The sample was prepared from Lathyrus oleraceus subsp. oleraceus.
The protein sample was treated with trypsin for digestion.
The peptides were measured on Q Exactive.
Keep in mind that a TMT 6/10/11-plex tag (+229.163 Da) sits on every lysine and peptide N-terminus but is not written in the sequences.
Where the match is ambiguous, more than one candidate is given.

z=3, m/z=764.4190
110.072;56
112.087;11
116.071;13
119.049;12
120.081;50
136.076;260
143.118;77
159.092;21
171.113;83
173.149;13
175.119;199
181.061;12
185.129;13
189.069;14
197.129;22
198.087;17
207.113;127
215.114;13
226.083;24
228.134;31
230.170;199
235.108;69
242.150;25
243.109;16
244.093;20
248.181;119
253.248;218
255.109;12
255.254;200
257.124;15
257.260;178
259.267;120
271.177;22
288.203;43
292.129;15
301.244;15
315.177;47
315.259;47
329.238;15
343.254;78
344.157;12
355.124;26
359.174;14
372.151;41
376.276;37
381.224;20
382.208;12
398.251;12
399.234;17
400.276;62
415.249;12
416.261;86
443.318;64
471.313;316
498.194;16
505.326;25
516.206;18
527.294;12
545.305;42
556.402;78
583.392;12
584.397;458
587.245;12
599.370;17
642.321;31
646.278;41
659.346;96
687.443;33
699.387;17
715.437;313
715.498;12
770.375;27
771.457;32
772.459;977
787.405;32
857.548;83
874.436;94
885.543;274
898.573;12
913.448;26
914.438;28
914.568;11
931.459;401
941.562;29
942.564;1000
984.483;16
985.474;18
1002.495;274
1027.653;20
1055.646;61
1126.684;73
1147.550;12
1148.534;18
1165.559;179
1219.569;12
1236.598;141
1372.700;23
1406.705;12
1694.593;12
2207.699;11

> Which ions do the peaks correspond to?
942.564  b8
772.459  b6
584.397  b4
931.459  y8
471.313  b3
715.437  b5
1002.495  y9
885.543  b7
136.076  imm(Y)
175.119  y1
230.170  cleaved tag
1165.559  y10
1236.598  y11
207.113  int(AY-CO)
659.346  y5
874.436  y7
416.261  y3
857.548  a7
171.113  int(GL)
343.254  b1
556.402  a4
143.118  int(GL-CO)
1126.684  b10
235.108  int(AY)
443.318  a3
400.276  b2
1055.646  b9
315.259  a1
288.203  y2
545.305  y4
372.151  int(QNE)
687.443  a5
787.405  y6
228.134  int(GLG)
642.321  y5-NH3
914.438  y8-NH3
770.375  y6-NH3
913.448  y8-H2O
242.150  int(QL)
226.083  int(NE-H2O)
271.177  y2-NH3
244.093  int(NE)
1027.653  a9
1148.534  y10-NH3
985.474  y9-NH3
399.234  y3-NH3
243.109  int(QN)
984.483  y9-H2O
292.129  int(YAG)
359.174  int(MGLG)
189.069  int(MG)
215.114  int(QN-CO)
185.129  int(AI)
1219.569  y11-NH3
527.294  y4-H2O
398.251  y3-H2O
1147.550  y10-H2O
1406.705  y13
344.157  int(AGSQ)
914.568  a8
112.087  imm(R-NH3)

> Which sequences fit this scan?
IGAIMGLGIAYAGSQNEQLR
Confidence: 99%

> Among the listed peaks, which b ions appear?
b1, b2, b3, b4, b5, b6, b7, b8, b9 and b10.